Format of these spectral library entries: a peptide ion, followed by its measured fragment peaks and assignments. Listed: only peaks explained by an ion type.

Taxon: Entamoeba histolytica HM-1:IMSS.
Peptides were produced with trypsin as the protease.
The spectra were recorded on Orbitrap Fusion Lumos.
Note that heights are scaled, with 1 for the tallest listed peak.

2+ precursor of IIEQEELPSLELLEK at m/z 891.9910
928.534; 1.000 y(8)
199.181; 0.529 a(2)
227.176; 0.342 b(2)
240.098; 0.222 EQ-H2O internal
1299.705; 0.200 y(11)
1041.620; 0.194 y(9)
258.109; 0.191 EQ internal
1170.665; 0.189 y(10)
540.302; 0.151 PSLEL internal
631.366; 0.134 y(5)
387.151; 0.128 EQE internal
653.387; 0.127 PSLELL internal
427.219; 0.119 ELPS internal
243.134; 0.118 IE internal
1557.811; 0.117 y(13) M+1
356.217; 0.117 b(3)
369.140; 0.111 EQE-H2O internal
502.325; 0.111 y(4)
1556.796; 0.107 y(13)
742.362; 0.099 b(6)
1410.734; 0.093 y(12)-NH3
241.082; 0.086 EE-H2O internal
371.193; 0.085 IEQ internal
259.093; 0.083 EE internal
1427.762; 0.082 y(12)
613.320; 0.068 b(5)
389.240; 0.068 y(3)
831.480; 0.067 y(7)
500.235; 0.061 IEQE internal
215.139; 0.059 IE-CO internal
705.880; 0.058 y(12)-H2O 2+ M+1
464.771; 0.057 y(8) 2+
258.145; 0.052 y(2)-H2O
705.379; 0.046 y(12)-H2O 2+
855.446; 0.044 b(7)
1539.797; 0.044 y(13)-H2O M+1
516.196; 0.044 EQEE internal
484.279; 0.043 b(4)
1281.687; 0.041 y(11)-H2O
1538.796; 0.040 y(13)-H2O
372.177; 0.038 EEL internal
211.144; 0.037 LP internal
744.454; 0.036 y(6)
910.524; 0.034 y(8)-H2O
Posterior probability: 99%

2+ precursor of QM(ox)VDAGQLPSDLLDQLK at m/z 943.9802
1028.561; 1.000 y(9)
473.170; 0.301 b(4)-NH3
259.075; 0.286 b(2)-NH3
1141.646; 0.282 y(10)
1326.726; 0.271 y(12)
276.101; 0.195 b(2)
544.207; 0.167 b(5)-NH3
1512.793; 0.144 y(14)
729.450; 0.137 y(6)
934.974; 0.132 parent-H2O 2+
1397.762; 0.122 y(13)
503.283; 0.120 y(4)
1611.861; 0.109 y(15)
358.142; 0.099 b(3)-NH3
641.313; 0.095 PSDLLD internal
472.186; 0.091 b(4)-H2O
841.386; 0.088 b(8)-H2O
616.366; 0.086 y(5)
842.373; 0.084 b(8)-NH3
388.256; 0.075 y(3)
601.228; 0.070 b(6)-NH3
258.091; 0.056 b(2)-H2O
372.152; 0.055 DAGQ internal
1252.676; 0.055 y(11)-NH3
413.203; 0.053 LPSD internal
729.287; 0.051 b(7)-NH3
931.513; 0.051 y(8)
728.302; 0.050 b(7)-H2O
260.197; 0.049 y(2)
371.228; 0.048 y(3)-NH3
375.170; 0.047 b(3)
844.474; 0.045 y(7)
300.119; 0.045 PSD internal
526.289; 0.044 PSDLL internal
746.311; 0.043 b(7)
212.103; 0.039 b(2)-CH4SO
859.397; 0.039 b(8)
1011.535; 0.038 y(9)-NH3
1010.547; 0.037 y(9)-H2O
618.253; 0.036 b(6)
311.171; 0.036 b(3)-CH4SO
543.223; 0.035 b(5)-H2O
343.161; 0.033 VDAG internal
1269.704; 0.032 y(11)
286.139; 0.032 VDA internal
561.233; 0.032 b(5)
244.093; 0.031 DQ internal
Posterior probability: 99%